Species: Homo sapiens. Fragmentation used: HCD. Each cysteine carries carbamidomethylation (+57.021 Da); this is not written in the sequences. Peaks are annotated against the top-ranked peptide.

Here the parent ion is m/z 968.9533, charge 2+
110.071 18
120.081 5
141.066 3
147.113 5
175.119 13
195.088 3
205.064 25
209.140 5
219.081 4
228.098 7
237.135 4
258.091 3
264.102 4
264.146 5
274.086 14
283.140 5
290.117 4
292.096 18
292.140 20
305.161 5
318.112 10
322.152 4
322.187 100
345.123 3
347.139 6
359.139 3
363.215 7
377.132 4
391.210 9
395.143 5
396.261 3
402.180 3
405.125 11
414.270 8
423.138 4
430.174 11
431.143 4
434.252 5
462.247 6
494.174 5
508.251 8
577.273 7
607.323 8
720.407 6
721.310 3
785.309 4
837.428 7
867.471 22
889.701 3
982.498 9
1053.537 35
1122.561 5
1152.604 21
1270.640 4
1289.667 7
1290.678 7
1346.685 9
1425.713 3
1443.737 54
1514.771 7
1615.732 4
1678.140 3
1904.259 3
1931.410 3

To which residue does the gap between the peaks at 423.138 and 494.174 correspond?
Peak-to-peak difference 71.036; matches alanine (A), residue mass 71.037.

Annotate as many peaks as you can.
175.119: y1 | 322.187: y2 | 508.251: y4 | 607.323: y5 | 720.407: y6 | 867.471: y7 | 982.498: y8 | 1053.537: y9 | 1152.604: y10 | 1289.667: y11 | 1346.685: y12 | 1443.737: y13 | 1514.771: y14 | 205.064: b2 | 292.096: b3 | 423.138: b4 | 494.174: b5 | 785.309: b8 | 1615.732: b16 | 305.161: y2-NH3 | 141.066: b2-CH4SO | 228.098: b3-CH4SO | 274.086: b3-H2O | 359.139: b4-CH4SO | 405.125: b4-H2O | 430.174: b5-CH4SO | 721.310: b8-CH4SO | 264.102: a3 | 395.143: a4 | 195.088: int GH | 209.140: int HV-CO | 219.081: int SM | 237.135: int HV | 290.117: int SMA | 292.140: int PGH | 347.139: int GSMA | 391.210: int PGHV | 462.247: int PGHVA | 577.273: int PGHVAD | 110.071: imm H | 120.081: imm F | 1290.678: y11 13C

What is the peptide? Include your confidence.
M(ox)GSMAPGHVADFLVADFR
Confidence: very strong, 99%
Next best: none in contention

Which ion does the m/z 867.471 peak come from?
Peak at m/z 867.471, assigned y7: the last 7 residues (FLVADFR), charge 1+.

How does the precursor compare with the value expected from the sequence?
Taking 968.9558 as the calculated m/z, the error equals -2.6 ppm.